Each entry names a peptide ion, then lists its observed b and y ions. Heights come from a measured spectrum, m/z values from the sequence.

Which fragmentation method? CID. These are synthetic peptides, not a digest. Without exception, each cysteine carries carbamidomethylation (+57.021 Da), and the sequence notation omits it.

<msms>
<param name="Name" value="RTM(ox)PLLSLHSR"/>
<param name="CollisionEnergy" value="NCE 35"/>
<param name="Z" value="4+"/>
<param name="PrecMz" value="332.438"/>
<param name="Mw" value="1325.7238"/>
<mzs>133.741 171.436 175.119 200.109 200.447 203.099 238.142 251.626 256.651 258.156 262.151 300.167 308.168 308.187 356.709 357.199 364.710 384.878 390.882 399.210 405.191 413.251 461.777 464.768 502.244 512.294 533.297 535.295 585.819 599.326 615.328 712.410 825.494</mzs>
<intensities>0.01 0.02 0.02 0.01 0.01 0.18 0.02 0.03 0.03 0.05 0.02 0.06 0.32 0.32 1.00 1.00 0.01 0.01 0.01 0.03 0.19 0.05 0.67 0.01 0.01 0.01 0.01 0.01 0.01 0.01 0.01 0.01 0.01</intensities>
<label>"y3+++" "y4+++" "y1" "y3++" "y5+++" "b3++" "y6+++" "b4++" "y4++" "b2" "y2" "y5++" "b5++" "y8+++" "y6++" "y9+++" "b6++" "b10+++" "y10+++" "y3" "b3" "y7++" "y8++" "b8++" "b4" "y4" "b9++" "y9++" "y10++" "y5" "b5" "y6" "y7"</label>
</msms>

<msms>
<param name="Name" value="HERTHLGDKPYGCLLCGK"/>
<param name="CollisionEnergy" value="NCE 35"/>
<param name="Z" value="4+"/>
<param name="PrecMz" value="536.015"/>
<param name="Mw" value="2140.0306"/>
<mzs>175.424 204.134 212.109 221.110 239.128 267.109 316.155 331.162 364.165 375.685 387.704 391.204 399.204 404.196 416.215 423.210 437.546 445.558 456.553 464.565 473.728 477.249 485.728 494.248 517.909 524.258 539.934 555.604 573.617 586.302 590.333 593.298 598.302 625.650 646.642 661.316 667.834 668.664 684.326 696.344 740.868 750.364 774.401 776.360 807.385 809.397 831.422 832.902 859.921 889.444 937.972 946.449 970.448 1002.493 1067.501 1074.544 1195.596 1310.623</mzs>
<intensities>0.03 0.04 0.02 0.04 0.03 0.05 0.03 0.13 0.15 0.02 0.17 0.09 0.04 0.07 0.06 0.07 0.11 0.19 0.12 0.23 0.56 0.29 0.10 0.14 1.00 0.77 0.02 0.22 0.07 0.10 0.21 0.24 0.17 0.14 0.13 0.26 0.10 0.62 0.42 0.14 0.18 0.22 0.05 0.06 0.27 0.11 0.02 0.10 0.02 0.14 0.02 0.03 0.05 0.01 0.11 0.01 0.01 0.01</intensities>
<label>"b4+++" "y2" "b3++" "b5+++" "y4++" "b2" "b8+++" "b5++" "y3" "y6++" "b6++" "b10+++" "y10+++" "y7++" "b7++" "b3" "y11+++" "b11+++" "y12+++" "b12+++" "b8++" "y4" "y8++" "y13+++" "b13+++" "b4" "y14+++" "b14+++" "y15+++" "b10++" "y5" "b15+++" "y10++" "y16+++" "b16+++" "b5" "b11++" "y17+++" "y12++" "b12++" "y13++" "y6" "b6" "b13++" "y7" "y14++" "b7" "b14++" "y15++" "b15++" "y16++" "b8" "y8" "y17++" "y9" "b9" "y10" "y11"</label>
</msms>

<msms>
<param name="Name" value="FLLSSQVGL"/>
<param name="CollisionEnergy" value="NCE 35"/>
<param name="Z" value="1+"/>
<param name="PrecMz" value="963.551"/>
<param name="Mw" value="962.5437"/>
<mzs>288.192 374.244 416.250 461.276 503.282 548.308 590.314 676.366 703.398 775.435 816.483 832.456</mzs>
<intensities>0.01 0.03 0.07 0.02 0.05 0.02 0.06 0.26 0.11 1.00 0.01 0.21</intensities>
<label>"y3" "b3" "y4" "b4" "y5" "b5" "y6" "b6" "y7" "b7" "y8" "b8"</label>
</msms>

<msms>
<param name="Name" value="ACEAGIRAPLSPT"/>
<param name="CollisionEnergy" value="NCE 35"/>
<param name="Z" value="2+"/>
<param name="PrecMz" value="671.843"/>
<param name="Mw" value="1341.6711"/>
<mzs>217.118 232.075 304.150 361.118 371.216 415.203 417.234 432.155 456.269 463.729 489.176 514.287 520.271 556.309 563.787 585.324 602.260 612.314 636.324 741.425 758.361 829.398 854.509 911.531 926.451 982.568 1039.535 1111.611 1126.567</mzs>
<intensities>0.27 0.04 0.12 0.05 0.01 0.01 0.01 0.05 0.01 0.01 0.03 0.29 0.01 0.02 0.17 0.25 0.15 0.17 0.03 0.35 0.31 0.41 0.07 0.18 0.01 0.10 0.36 0.10 1.00</intensities>
<label>"y2" "b2" "y3" "b3" "y7++" "b8++" "y4" "b4" "y9++" "b9++" "b5" "y5" "b10++" "y11++" "b11++" "y6" "b6" "b12++" "y12++" "y7" "b7" "b8" "y8" "y9" "b9" "y10" "b10" "y11" "b11"</label>
</msms>

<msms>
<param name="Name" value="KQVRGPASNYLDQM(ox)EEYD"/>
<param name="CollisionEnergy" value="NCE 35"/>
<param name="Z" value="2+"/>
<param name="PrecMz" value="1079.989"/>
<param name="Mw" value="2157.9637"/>
<mzs>356.229 426.151 512.330 551.294 555.193 569.352 607.836 665.349 666.405 702.229 729.378 737.442 802.896 824.474 830.287 867.417 902.378 931.939 938.517 945.314 1013.470 1058.398 1101.580 1214.664 1221.462 1329.691 1335.505 1422.537 1457.750 1493.574 1590.626 1604.785 1647.648 1733.828 1803.749 1902.817</mzs>
<intensities>0.01 0.01 0.05 0.02 0.02 0.04 0.01 0.03 0.01 0.04 0.03 0.09 0.09 0.03 0.15 0.11 0.01 0.38 0.09 0.05 0.41 0.05 0.12 0.30 0.04 1.00 0.01 0.02 0.12 0.01 0.02 0.02 0.04 0.01 0.02 0.04</intensities>
<label>"b3" "y3" "b4" "b10++" "y4" "b5" "b11++" "b12++" "b6" "y5" "b13++" "b7" "b14++" "b8" "y6" "b15++" "y15++" "b16++" "b9" "y7" "b17++" "y8" "b10" "b11" "y9" "b12" "y10" "y11" "b13" "y12" "y13" "b14" "y14" "b15" "y15" "y16"</label>
</msms>

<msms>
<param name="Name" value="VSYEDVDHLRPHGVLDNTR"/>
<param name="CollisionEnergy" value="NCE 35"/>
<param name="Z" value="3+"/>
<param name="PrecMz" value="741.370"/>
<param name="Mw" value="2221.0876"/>
<mzs>253.122 276.167 350.171 359.198 390.210 456.238 473.201 479.214 504.765 582.815 594.241 607.794 618.321 639.357 656.320 693.309 707.887 717.389 753.360 765.400 774.410 802.894 808.336 814.934 859.436 872.448 911.469 916.950 936.969 945.395 1008.522 1018.501 1024.495 1058.479 1062.017 1164.623 1214.580 1277.707 1414.766 1448.692 1529.793</mzs>
<intensities>0.01 0.01 0.01 0.01 0.19 0.03 0.02 0.04 0.07 0.24 0.07 0.17 0.05 0.23 0.09 0.09 1.00 0.16 0.06 0.17 0.07 0.05 0.14 0.23 0.02 0.41 0.05 0.35 0.16 0.08 0.21 0.33 0.06 0.08 0.12 0.02 0.08 0.02 0.01 0.01 0.01</intensities>
<label>"y4++" "y2" "b3" "y6++" "y3" "y8++" "b8++" "b4" "y9++" "y10++" "b5" "b10++" "y5" "y11++" "b11++" "b6" "y12++" "y6" "b13++" "y13++" "y7" "b14++" "b7" "y14++" "b15++" "y15++" "y8" "b16++" "y16++" "b8" "y9" "y17++" "b18++" "b9" "y18++" "y10" "b10" "y11" "y12" "b12" "y13"</label>
</msms>

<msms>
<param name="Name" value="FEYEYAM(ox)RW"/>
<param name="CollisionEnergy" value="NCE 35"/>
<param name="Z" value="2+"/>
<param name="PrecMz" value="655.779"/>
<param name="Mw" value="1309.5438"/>
<mzs>205.097 277.118 290.139 361.198 436.192 440.182 508.234 517.724 553.734 569.224 579.271 582.245 732.288 742.334 803.325 871.377 950.360 1034.440 1106.461 1163.483</mzs>
<intensities>0.07 0.61 0.01 0.27 0.02 0.24 0.34 0.45 0.39 0.35 0.60 0.14 0.17 0.78 0.13 0.49 0.12 1.00 0.29 0.06</intensities>
<label>"y1" "b2" "y4++" "y2" "y6++" "b3" "y3" "y7++" "b8++" "b4" "y4" "y8++" "b5" "y5" "b6" "y6" "b7" "y7" "b8" "y8"</label>
</msms>

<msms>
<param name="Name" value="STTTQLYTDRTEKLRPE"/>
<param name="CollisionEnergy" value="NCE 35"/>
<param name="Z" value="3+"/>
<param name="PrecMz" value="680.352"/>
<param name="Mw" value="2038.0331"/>
<mzs>201.111 245.113 257.653 290.135 321.700 386.222 391.182 401.214 436.745 514.796 519.241 572.309 584.286 622.833 632.325 642.393 699.331 704.365 760.907 763.378 771.436 795.388 824.936 872.484 875.460 896.436 897.971 925.984 946.497 976.508 1011.463 1028.585 1143.612 1167.564 1244.659 1268.612 1397.654</mzs>
<intensities>0.01 0.01 0.01 0.01 0.01 0.01 0.01 0.02 0.01 0.29 0.01 0.05 0.11 0.17 0.04 0.09 0.01 0.42 0.81 0.01 0.03 0.02 0.28 0.03 0.77 0.01 0.05 1.00 0.01 0.02 0.03 0.01 0.01 0.01 0.01 0.01 0.01</intensities>
<label>"y3++" "y2" "y4++" "b3" "y5++" "y6++" "b4" "y3" "y7++" "y8++" "b5" "y9++" "b10++" "y10++" "b6" "y5" "b12++" "y11++" "y12++" "b13++" "y6" "b7" "y13++" "y7" "y14++" "b8" "b15++" "y15++" "b16++" "y16++" "b9" "y8" "y9" "b10" "y10" "b11" "b12"</label>
</msms>

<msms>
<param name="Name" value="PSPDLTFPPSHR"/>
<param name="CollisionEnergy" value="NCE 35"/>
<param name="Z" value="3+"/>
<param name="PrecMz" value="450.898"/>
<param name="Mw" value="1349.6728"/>
<mzs>175.119 185.092 200.109 248.635 282.145 297.161 312.178 370.696 397.172 399.210 421.219 477.761 496.263 510.256 535.275 583.801 593.315 611.304 627.317 740.384 758.372 841.432 954.516</mzs>
<intensities>0.09 0.07 0.03 0.03 0.01 1.00 0.01 0.37 0.07 0.07 0.02 0.08 0.36 0.06 0.05 0.49 0.62 0.17 0.13 0.15 0.28 0.01 0.01</intensities>
<label>"y1" "b2" "y3++" "y4++" "b3" "y5++" "y2" "y6++" "b4" "y3" "y7++" "y8++" "y4" "b5" "y9++" "y10++" "y5" "b6" "y11++" "y6" "b7" "y7" "y8"</label>
</msms>

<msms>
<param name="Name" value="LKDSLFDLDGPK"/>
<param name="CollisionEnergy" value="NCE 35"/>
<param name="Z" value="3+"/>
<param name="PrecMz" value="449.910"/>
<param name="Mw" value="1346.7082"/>
<mzs>147.113 179.110 208.611 222.626 244.166 279.168 301.187 357.213 396.200 416.214 444.245 452.742 496.258 529.298 552.782 553.772 557.329 601.309 617.819 644.325 704.398 791.393 819.425 904.477 932.509 991.509 1047.536 1104.557 1106.536</mzs>
<intensities>0.01 0.01 0.01 0.01 0.02 0.13 0.16 0.01 0.01 0.29 0.01 0.01 0.01 0.33 0.01 0.05 0.48 0.01 0.08 1.00 0.10 0.29 0.06 0.01 0.01 0.01 0.01 0.01 0.01</intensities>
<label>"y1" "b3++" "y4++" "b4++" "y2" "b5++" "y3" "b3" "y7++" "y4" "b4" "y8++" "y9++" "y5" "b10++" "y10++" "b5" "b11++" "y11++" "y6" "b6" "y7" "b7" "y8" "b8" "y9" "b9" "b10" "y10"</label>
</msms>